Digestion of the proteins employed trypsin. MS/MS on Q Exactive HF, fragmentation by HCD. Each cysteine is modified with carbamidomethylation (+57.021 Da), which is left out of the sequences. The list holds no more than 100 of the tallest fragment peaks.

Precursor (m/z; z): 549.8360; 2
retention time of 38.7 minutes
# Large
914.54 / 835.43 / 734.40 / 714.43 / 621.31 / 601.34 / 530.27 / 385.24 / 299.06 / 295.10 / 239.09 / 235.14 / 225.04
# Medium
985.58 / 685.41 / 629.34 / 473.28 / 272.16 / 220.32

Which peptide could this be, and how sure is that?
* LAK[Lactyl]LQAQVR	90%

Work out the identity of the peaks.
int AK[Lactyl] (272.16); b3 (385.24); y4 (473.28); y5 (601.34); y6 (714.43); y7 (914.54); y8 (985.58)

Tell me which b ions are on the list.
b3.